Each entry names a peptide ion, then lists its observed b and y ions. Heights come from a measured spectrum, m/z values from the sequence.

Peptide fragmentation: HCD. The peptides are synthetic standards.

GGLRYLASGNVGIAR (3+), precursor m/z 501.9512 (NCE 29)
175.119   6% <y1>
246.156   9% <y2>
258.169   3% <y5++>
330.695   3% <b6++>
343.701   1% <y7++>
359.240   9% <y3>
366.214   2% <b7++>
384.235   3% <b4>
387.217   1% <y8++>
409.730   2% <b8++>
416.262   100% <y4>
438.240   2% <b9++>
495.262   5% <b10++>
515.330   17% <y5>
544.796   5% <b11++>
547.299   4% <b5>
573.307   1% <b12++>
629.373   8% <y6>
660.383   12% <b6>
686.394   9% <y7>
731.420   17% <b7>
773.426   10% <y8>
818.452   6% <b8>
844.464   3% <y9>
875.473   9% <b9>
989.516   21% <b10>

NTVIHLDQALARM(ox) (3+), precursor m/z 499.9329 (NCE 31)
166.053   5% <y1>
216.098   40% <b2>
253.641   11% <y4++>
289.160   4% <y5++>
315.166   10% <b3>
322.154   9% <y2>
393.191   91% <y3>
461.243   7% <b8++>
467.245   8% <y8++>
506.276   94% <y4>
535.774   100% <y9++>
577.313   57% <y5>
592.316   73% <y10++>
641.850   73% <y11++>
692.374   32% <y12++>
705.371   27% <y6>
793.420   8% <b7>
820.398   38% <y7>
933.482   28% <y8>
992.516   6% <b9>
1070.541   9% <y9>

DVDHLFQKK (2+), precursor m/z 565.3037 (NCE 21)
147.113   41% <y1>
215.103   4% <b2>
275.208   15% <y2>
330.130   7% <b3>
400.742   100% <y6++>
403.266   6% <y3>
458.256   60% <y7++>
467.188   20% <b4>
492.251   5% <b8++>
507.790   64% <y8++>
550.335   34% <y4>
580.273   33% <b5>
663.419   18% <y5>
727.341   7% <b6>
800.478   14% <y6>
855.400   34% <b7>
915.505   16% <y7>
983.495   54% <b8>

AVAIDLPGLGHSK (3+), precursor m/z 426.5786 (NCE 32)
147.113   5% <y1>
171.113   43% <b2>
234.145   7% <y2>
242.150   11% <b3>
348.195   40% <y7++>
355.234   1% <b4>
371.204   11% <y3>
404.737   4% <y8++>
428.225   16% <y4>
462.251   17% <y9++>
470.261   3% <b5>
541.309   8% <y5>
598.331   24% <y6>
695.383   100% <y7>
808.468   9% <y8>
923.495   20% <y9>

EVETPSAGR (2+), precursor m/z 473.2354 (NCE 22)
229.118   14% <b2>
232.140   4% <y2>
244.135   13% <y5++>
294.659   8% <y6++>
303.178   2% <y3>
358.161   5% <b3>
359.180   3% <y7++>
390.210   3% <y4>
459.209   4% <b4>
487.262   100% <y5>
588.310   18% <y6>
717.353   30% <y7>

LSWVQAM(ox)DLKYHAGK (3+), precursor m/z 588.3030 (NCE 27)
147.113   10% <y1>
201.123   37% <b2>
204.134   4% <y2>
275.171   8% <y3>
387.203   11% <b3>
408.740   9% <y7++>
539.771   4% <y9++>
575.294   27% <y5>
639.319   77% <y11++>
688.853   91% <y12++>
703.389   8% <y6>
744.869   3% <b12++>
781.893   100% <y13++>
808.898   12% <b14++>
825.409   96% <y14++>
931.500   4% <y8>

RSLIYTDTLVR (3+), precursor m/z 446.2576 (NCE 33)
175.119   18% <y1>
244.140   4% <b2>
274.187   17% <y2>
357.224   46% <b3>
367.713   1% <b6++>
387.271   21% <y3>
470.309   100% <b4>
488.319   50% <y4>
603.346   41% <y5>
633.372   31% <b5>
704.394   32% <y6>
734.420   2% <b6>
849.446   16% <b7>
867.457   8% <y7>

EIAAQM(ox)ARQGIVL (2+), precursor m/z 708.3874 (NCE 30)
132.102   26% <y1>
231.170   100% <y2>
243.134   77% <b2>
314.171   48% <b3>
385.208   15% <b4>
513.267   7% <b5>
536.764   63% <b10++>
587.324   9% <y11++>
685.436   23% <y6>
756.473   35% <y7>
887.440   12% <b8>
903.508   37% <y8>
1031.567   34% <y9>
1072.520   39% <b10>
1102.604   36% <y10>
1173.641   44% <y11>
1185.604   49% <b11>
1284.673   7% <b12>